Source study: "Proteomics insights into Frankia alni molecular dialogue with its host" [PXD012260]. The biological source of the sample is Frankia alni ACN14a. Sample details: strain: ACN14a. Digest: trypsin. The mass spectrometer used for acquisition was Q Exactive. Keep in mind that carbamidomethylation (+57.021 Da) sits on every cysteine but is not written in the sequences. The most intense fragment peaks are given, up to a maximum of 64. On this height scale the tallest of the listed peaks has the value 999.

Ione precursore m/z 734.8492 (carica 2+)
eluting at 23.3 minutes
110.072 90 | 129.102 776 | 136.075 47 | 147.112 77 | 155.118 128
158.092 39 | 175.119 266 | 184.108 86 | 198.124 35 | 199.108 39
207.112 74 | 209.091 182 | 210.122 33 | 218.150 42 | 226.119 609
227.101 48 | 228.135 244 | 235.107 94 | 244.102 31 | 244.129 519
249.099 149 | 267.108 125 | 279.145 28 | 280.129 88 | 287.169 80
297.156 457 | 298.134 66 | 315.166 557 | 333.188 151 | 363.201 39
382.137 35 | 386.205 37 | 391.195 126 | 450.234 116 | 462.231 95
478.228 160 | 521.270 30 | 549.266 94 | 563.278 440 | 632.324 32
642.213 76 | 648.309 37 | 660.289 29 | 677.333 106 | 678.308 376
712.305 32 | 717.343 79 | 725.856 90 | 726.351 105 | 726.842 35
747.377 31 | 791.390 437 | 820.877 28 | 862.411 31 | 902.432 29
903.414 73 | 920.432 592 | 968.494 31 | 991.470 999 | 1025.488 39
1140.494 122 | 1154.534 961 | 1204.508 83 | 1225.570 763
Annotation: y1 at 175.119, y3 at 333.188, y4 at 462.231, y5 at 563.278, y8 at 920.432, y9 at 991.470, y10 at 1154.534, y11 at 1225.570, y12++ at 677.333, b2 at 244.129, b3 at 315.166, b4 at 478.228, b5 at 549.266, b6 at 678.308, b7 at 791.390, y1-NH3 at 158.092, y8-NH3 at 903.414, b2-H2O at 226.119, b2-NH3 at 227.101, b3-H2O at 297.156, a3 at 287.169, a4 at 450.234, a5 at 521.270, int AY-CO at 207.112, int AY at 235.107, int KAY at 363.201, Y immonium at 136.075
Assignment: DKAYAEIDTESAR, 0.99
Mods: none; Chemical formula: C61H97N17O25; Calculated monoisotopic mass: 1467.6842 Da; From protein: Uncharacterized protein (FRAAL2220, Q0RNL7); Taxon: Frankia alni